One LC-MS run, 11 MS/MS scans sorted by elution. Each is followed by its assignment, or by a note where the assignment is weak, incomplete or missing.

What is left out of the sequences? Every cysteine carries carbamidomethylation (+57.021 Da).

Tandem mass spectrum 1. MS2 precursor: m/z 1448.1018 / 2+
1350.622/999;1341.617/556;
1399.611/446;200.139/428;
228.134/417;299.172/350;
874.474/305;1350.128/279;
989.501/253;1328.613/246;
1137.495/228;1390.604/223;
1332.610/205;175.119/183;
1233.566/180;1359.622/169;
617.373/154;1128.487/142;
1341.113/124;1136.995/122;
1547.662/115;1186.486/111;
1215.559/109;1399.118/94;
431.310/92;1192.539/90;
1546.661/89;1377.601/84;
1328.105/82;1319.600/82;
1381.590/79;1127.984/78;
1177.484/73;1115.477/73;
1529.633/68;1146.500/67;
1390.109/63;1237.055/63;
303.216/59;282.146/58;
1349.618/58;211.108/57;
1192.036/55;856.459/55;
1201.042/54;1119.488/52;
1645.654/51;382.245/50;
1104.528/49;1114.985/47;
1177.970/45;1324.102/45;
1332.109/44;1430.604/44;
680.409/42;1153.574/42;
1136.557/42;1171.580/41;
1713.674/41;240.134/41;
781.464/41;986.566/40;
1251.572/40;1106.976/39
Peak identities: a2 at 200.139 | b2 at 228.134 | b3 at 299.172 | y7 at 874.474 | y8 at 989.501 | y1 at 175.119 | y10 at 1233.566 | y5 at 617.373 | y13-H3PO4 iso1 at 1547.662 | y10-H2O at 1215.559 | prec-H3PO4^2 at 1399.118 | y3 at 431.310 | y13-H3PO4 at 1546.661 | y2 at 303.216 | b3-NH3 at 282.146 | b2-NH3 at 211.108 | y7-H2O at 856.459 | int KPGV at 382.245 | y9 at 1104.528 | b7 at 680.409 | b8 at 781.464 | b12 at 1251.572
ID: NLAKPGVTS(+79.97)TSDS(+79.97)EDEDDQEGEKKR
Probability: 35%
Close rivals: NLAKPGVTSTS(+79.97)DS(+79.97)EDEDDQEGEKKR [30%]; NLAKPGVTST(+79.97)SDS(+79.97)EDEDDQEGEKKR [20%]; something else [15%]
Same sequence; the site is what is uncertain.
Organism: Mus musculus

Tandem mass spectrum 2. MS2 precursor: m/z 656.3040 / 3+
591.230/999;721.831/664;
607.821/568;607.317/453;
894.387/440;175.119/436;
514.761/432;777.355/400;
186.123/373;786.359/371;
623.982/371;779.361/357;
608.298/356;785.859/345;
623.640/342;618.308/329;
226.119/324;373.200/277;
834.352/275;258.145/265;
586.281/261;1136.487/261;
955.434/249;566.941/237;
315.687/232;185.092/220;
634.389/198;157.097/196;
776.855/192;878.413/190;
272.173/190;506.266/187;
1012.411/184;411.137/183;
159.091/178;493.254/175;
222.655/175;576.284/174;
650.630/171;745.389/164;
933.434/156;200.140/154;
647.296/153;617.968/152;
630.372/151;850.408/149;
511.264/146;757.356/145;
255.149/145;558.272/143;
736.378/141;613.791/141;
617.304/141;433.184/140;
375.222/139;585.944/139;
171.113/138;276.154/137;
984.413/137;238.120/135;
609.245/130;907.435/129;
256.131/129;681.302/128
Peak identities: y13-H3PO4^2 at 721.831 | y1 at 175.119 | y9^2 at 514.761 | y14-H3PO4^2 iso1 at 786.359 | y14-H3PO4^2 at 785.859 | prec-H3PO4^3 at 623.640 | y6^2 at 373.200 | y5^2 at 315.687 | y16-H3PO4^2 at 878.413 | y3^2 at 222.655 | prec-NH3^3 at 650.630 | y6 at 745.389 | y5 at 630.372 | y11-H3PO4^2 at 613.791 | b2 at 171.113
ID: IGKQSEES(+79.97)PADDGELRR
Probability: 70%
Close rivals: IGKQS(+79.97)EESPADDGELRR [25%]
Same sequence; the site is what is uncertain.
Organism: Mus musculus

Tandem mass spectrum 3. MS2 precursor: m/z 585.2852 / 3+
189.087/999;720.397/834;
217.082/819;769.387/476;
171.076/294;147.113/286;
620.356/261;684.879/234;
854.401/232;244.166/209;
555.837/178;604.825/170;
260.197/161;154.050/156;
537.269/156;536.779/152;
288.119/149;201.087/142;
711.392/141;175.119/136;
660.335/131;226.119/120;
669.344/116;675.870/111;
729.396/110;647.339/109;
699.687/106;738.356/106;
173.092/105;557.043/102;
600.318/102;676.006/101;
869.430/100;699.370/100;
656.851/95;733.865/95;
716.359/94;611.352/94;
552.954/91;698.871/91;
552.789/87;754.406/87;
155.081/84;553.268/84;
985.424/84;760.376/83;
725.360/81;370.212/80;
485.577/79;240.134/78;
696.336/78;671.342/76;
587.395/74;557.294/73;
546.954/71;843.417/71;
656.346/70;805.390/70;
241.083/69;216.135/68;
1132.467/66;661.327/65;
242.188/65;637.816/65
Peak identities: a2 at 189.087 | y13-H3PO4^2 at 720.397 | b2 at 217.082 | y13^2 at 769.387 | y1 at 147.113 | y11-H3PO4^2 at 620.356 | y12-H3PO4^2 at 684.879 | y10-H3PO4^2 at 555.837 | y10^2 at 604.825 | y2 at 260.197 | b3 at 288.119 | int EA at 201.087 | y11-H2O^2 at 660.335 | y11^2 at 669.344 | int EA-CO at 173.092 | y12^2 at 733.865 | y13-H2O^2 at 760.376 | y12-NH3^2 at 725.360 | y2-H2O at 242.188
ID: SEAEEGEVRT(+79.97)PTKIK
Probability: 70%
Close rivals: SEAEEGEVRTPT(+79.97)KIK [20%]
Same sequence; the site is what is uncertain.
Organism: Mus musculus

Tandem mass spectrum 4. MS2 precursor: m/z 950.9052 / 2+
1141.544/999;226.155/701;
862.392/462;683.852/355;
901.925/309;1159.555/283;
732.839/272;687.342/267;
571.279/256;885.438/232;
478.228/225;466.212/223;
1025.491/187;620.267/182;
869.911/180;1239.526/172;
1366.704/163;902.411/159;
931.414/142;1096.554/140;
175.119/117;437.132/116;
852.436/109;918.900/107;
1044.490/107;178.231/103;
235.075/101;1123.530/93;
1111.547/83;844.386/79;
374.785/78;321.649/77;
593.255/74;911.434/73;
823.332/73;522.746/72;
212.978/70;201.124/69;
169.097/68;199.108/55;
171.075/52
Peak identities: y11-H3PO4 at 1141.544 | int PK at 226.155 | y8 at 862.392 | y13-H3PO4^2 at 683.852 | prec-H3PO4^2 at 901.925 | y13^2 at 732.839 | y11-H3PO4^2 at 571.279 | y4 at 478.228 | y9-H3PO4^2 at 466.212 | y11^2 at 620.267 | y11 at 1239.526 | y13-H3PO4 at 1366.704 | y9-H3PO4 at 931.414 | y1 at 175.119 | b4 at 437.132 | prec-CH4SO^2 at 918.900 | y10-H3PO4 at 1044.490 | b2 at 235.075 | y8-H2O at 844.386 | y5 at 593.255 | y10-H3PO4^2 at 522.746 | int PT at 199.108 | b2-CH4SO at 171.075
ID: SM(+15.99)SDPKPLS(+79.97)PTADESSR
Probability: 99%
Close rivals: -
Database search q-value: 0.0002 | Organism: Mus musculus

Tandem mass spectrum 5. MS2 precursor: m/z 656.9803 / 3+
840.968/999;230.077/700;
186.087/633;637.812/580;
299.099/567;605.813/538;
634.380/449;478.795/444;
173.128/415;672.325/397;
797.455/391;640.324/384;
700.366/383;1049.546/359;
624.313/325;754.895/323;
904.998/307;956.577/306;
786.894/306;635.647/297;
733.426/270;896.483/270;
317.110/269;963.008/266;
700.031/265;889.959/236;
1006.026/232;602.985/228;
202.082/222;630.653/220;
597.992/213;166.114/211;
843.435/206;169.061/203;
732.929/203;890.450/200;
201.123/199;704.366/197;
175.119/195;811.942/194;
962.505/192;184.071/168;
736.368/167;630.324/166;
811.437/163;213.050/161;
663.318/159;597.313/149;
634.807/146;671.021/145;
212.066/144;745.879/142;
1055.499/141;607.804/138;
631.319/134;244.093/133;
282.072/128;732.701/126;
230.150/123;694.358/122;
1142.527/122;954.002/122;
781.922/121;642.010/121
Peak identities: b2 at 186.087 | y10^2 at 637.812 | y10-CH4SO^2 at 605.813 | y11-H3PO4^2 at 672.325 | prec-H3PO4^3 at 624.313 | y13-H3PO4^2 at 786.894 | prec-CH4SO^3 at 635.647 | y2^2 at 166.114 | y14-H3PO4^2 at 843.435 | b2-NH3 at 169.061 | y1 at 175.119 | y12-H3PO4^2 at 736.368
ID: GQLTKS(+79.97)PLAQM(+15.99)EEERR
Probability: 90%
Close rivals: -
Organism: Mus musculus

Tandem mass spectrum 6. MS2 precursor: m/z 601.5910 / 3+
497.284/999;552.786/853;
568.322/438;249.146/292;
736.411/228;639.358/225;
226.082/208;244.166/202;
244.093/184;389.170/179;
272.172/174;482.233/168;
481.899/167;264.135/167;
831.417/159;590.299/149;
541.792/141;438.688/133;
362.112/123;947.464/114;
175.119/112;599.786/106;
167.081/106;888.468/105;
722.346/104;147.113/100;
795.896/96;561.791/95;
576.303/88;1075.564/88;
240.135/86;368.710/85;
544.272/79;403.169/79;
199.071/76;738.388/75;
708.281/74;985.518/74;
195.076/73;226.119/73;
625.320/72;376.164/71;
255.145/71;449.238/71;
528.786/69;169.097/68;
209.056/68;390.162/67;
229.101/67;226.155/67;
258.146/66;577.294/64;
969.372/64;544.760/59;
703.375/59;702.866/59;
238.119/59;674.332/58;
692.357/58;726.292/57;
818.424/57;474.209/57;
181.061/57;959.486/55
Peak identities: y4 at 497.284 | y5 at 568.322 | y4^2 at 249.146 | y7 at 736.411 | y6 at 639.358 | b2-H2O at 226.082 | b2 at 244.093 | y2 at 272.172 | int PPS(+79.97) at 362.112 | y1 at 175.119 | y11^2 at 599.786 | int PAA at 240.135 | y7^2 at 368.710 | y2-NH3 at 255.145 | b9-H3PO4 at 969.372
ID: ENPPS(+79.97)PPTS(+79.97)PAAPQPR
Probability: 70%
Close rivals: ENPPS(+79.97)PPT(+79.97)SPAAPQPR [30%]
Same sequence; the site is what is uncertain.
Organism: Mus musculus

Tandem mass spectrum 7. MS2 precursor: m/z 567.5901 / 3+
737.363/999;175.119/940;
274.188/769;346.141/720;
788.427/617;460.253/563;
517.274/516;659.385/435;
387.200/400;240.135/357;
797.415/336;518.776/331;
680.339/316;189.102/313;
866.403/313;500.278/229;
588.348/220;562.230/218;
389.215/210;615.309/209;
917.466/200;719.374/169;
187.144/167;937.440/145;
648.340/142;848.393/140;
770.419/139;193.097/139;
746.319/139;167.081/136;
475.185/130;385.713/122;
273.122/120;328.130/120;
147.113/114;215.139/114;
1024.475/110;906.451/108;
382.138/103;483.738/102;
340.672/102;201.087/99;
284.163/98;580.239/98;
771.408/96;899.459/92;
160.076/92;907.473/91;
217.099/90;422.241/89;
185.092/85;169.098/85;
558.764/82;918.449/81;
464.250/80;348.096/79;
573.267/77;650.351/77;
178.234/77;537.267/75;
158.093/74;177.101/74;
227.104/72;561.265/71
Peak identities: y6 at 737.363 | y1 at 175.119 | y2 at 274.188 | y4 at 517.274 | y5 at 680.339 | y7 at 866.403 | b5-H2O at 562.230 | y3 at 389.215 | a2 at 187.144 | y8 at 937.440 | y7-H2O at 848.393 | b7-H2O at 746.319 | int PS-H2O at 167.081 | b2 at 215.139 | y9 at 1024.475 | b3 at 382.138 | y5^2 at 340.672 | int AE at 201.087 | b3-H3PO4 at 284.163 | b5 at 580.239 | int PS at 185.092 | y1-NH3 at 158.093 | y10^2 at 561.265
ID: TLS(+79.97)PTPSAEGYQDVR
Probability: 95%
Close rivals: -
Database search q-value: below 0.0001 | Organism: Mus musculus

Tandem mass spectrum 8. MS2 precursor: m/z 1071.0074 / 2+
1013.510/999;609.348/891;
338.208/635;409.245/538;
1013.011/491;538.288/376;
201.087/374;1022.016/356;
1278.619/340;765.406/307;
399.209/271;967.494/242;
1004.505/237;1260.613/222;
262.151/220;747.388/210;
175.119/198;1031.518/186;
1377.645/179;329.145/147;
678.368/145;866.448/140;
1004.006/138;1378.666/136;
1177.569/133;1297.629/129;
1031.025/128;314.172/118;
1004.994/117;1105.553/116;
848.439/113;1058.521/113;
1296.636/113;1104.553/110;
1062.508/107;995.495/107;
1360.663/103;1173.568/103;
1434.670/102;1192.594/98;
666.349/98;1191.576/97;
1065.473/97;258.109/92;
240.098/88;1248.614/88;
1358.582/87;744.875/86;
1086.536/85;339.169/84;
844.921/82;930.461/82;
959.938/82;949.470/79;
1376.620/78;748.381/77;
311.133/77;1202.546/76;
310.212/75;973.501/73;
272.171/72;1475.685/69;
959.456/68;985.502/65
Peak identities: y5 at 609.348 | b3 at 338.208 | b4 at 409.245 | b5 at 538.288 | int AE at 201.087 | prec-H3PO4^2 at 1022.016 | b12 at 1278.619 | b7 at 765.406 | y3 at 399.209 | y9-H3PO4 at 967.494 | b12-H2O at 1260.613 | y2 at 262.151 | y1 at 175.119 | int AEQ at 329.145 | y6-H3PO4 at 678.368 | y8-H3PO4 at 866.448 | b11 at 1177.569 | int LAE at 314.172 | y10-H3PO4 iso1 at 1105.553 | b10-H2O at 1058.521 | y10-H3PO4 at 1104.553 | prec-NH3^2 at 1062.508 | b14-H3PO4 at 1434.670 | b6 at 666.349 | y11-H3PO4 at 1191.576 | y9 at 1065.473 | int EQ at 258.109 | int EQ-H2O at 240.098 | y12-H2O at 1358.582 | b7-NH3 at 748.381 | int AEQ-H2O at 311.133 | y10 at 1202.546 | a3 at 310.212 | y13 at 1475.685
ID: (-17.03)-QLLAEQVSSHTTSS(+79.97)PLHSR
Probability: 95%
Close rivals: -
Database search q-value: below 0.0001 | Organism: Mus musculus

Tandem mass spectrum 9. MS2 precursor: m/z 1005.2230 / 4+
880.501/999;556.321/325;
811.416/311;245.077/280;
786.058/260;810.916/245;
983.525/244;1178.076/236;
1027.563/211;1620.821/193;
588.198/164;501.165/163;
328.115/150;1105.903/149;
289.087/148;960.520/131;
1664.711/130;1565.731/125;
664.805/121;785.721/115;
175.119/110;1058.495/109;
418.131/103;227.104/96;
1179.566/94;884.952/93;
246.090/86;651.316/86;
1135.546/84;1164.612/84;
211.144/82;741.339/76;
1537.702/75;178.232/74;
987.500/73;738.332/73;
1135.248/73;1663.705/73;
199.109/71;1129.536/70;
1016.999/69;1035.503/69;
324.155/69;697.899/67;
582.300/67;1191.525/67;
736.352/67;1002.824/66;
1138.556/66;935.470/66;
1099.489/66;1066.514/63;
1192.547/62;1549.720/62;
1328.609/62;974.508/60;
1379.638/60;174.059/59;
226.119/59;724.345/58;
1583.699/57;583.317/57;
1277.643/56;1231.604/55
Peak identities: y9 at 880.501 | y6 at 556.321 | y17^2 iso1 at 811.416 | int DE at 245.077 | y23^3 iso1 at 786.058 | y17^2 at 810.916 | y23^2 at 1178.076 | y10 at 1027.563 | y17 at 1620.821 | b5-H2O at 588.198 | b4-H2O at 501.165 | b2 at 289.087 | b14 iso1 at 1664.711 | b14-H3PO4 at 1565.731 | y23^3 at 785.721 | y1 at 175.119 | b3 at 418.131 | int PE at 227.104 | y11 at 1164.612 | int PL at 211.144 | b14 at 1663.705 | int PE-CO at 199.109 | y22^2 at 1129.536 | int PPE at 324.155 | int PERAQ at 582.300 | b1 at 174.059 | int QP at 226.119 | y25^2 at 1277.643
ID: (+42.01)-MDETSPLVS(+79.97)PERAQPPEYTFPSGSGAHFPQVPGGAVR
Probability: 35%
Close rivals: (+42.01)-MDETS(+79.97)PLVSPERAQPPEYTFPSGSGAHFPQVPGGAVR [30%]; (+42.01)-MDET(+79.97)SPLVSPERAQPPEYTFPSGSGAHFPQVPGGAVR [20%]
Same sequence; the site is what is uncertain.
Organism: Mus musculus

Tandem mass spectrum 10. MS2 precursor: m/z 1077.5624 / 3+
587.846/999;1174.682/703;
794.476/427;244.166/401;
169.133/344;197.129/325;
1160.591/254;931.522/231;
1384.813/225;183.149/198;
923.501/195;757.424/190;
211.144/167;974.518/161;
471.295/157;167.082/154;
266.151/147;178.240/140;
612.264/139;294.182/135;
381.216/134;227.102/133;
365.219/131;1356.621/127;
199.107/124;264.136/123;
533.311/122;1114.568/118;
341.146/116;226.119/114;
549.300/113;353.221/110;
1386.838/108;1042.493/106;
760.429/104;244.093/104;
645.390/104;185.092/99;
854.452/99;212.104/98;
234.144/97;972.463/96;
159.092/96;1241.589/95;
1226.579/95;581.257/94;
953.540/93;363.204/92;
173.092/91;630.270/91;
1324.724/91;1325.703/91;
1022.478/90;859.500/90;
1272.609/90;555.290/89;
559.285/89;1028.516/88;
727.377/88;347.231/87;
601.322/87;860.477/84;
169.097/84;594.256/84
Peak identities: y12^2 at 587.846 | y12 at 1174.682 | y8 at 794.476 | y2 at 244.166 | y14 at 1384.813 | int PAP at 266.151 | b7-H2O at 612.264 | int PVP at 294.182 | int PPSV at 381.216 | int PAPV at 365.219 | b15-H3PO4 at 1356.621 | int PPSVPA at 549.300 | b7 at 630.270
ID: SADTPSAPS(+79.97)PPPTPAPVPVPLPPSVPAPVSVPK
Probability: 30%
Close rivals: SADTPSAPSPPPT(+79.97)PAPVPVPLPPSVPAPVSVPK [20%]; something else [50%]
Same sequence; the site is what is uncertain.

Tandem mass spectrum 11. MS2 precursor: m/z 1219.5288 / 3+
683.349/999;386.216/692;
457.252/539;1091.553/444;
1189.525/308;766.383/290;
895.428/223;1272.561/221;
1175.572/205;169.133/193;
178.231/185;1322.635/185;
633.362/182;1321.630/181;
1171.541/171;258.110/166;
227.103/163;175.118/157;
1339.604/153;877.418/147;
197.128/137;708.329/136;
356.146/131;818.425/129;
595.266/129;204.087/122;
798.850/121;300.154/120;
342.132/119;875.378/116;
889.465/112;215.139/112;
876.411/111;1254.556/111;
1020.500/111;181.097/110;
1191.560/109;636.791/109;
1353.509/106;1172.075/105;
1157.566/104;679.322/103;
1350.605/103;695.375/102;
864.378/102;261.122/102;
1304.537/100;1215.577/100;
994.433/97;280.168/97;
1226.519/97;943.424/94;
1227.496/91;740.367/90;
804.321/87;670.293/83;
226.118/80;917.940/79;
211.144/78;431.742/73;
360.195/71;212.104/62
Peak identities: y6 at 683.349 | y3 at 386.216 | y4 at 457.252 | y10-H3PO4 at 1091.553 | y10 at 1189.525 | y7-H3PO4 at 766.383 | y8-H3PO4 at 895.428 | y11-H3PO4 at 1272.561 | int QE at 258.110 | int PE at 227.103 | y1 at 175.118 | b2-H2O at 197.128 | y10^2 at 595.266 | int LGE at 300.154 | b2 at 215.139 | y11-H3PO4^2 at 636.791 | y11-NH3 at 1353.509 | b3-H2O at 360.195 | int PN at 212.104
ID: LTYSQETCENLQEMLGELFT(+79.97)PVET(+79.97)PEAPNR
Probability: 90%
Close rivals: -
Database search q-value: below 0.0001 | Organism: Mus musculus

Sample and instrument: The sample analysed here came from Mus musculus. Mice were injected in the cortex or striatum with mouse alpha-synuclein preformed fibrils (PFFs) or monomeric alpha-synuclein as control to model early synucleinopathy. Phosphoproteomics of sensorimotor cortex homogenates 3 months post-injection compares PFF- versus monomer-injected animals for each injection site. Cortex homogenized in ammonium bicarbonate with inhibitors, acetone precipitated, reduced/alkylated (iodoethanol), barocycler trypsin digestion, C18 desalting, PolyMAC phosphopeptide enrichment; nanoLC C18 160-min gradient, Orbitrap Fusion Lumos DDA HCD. Digest: trypsin. Run on Orbitrap Fusion Lumos, fragmented with HCD.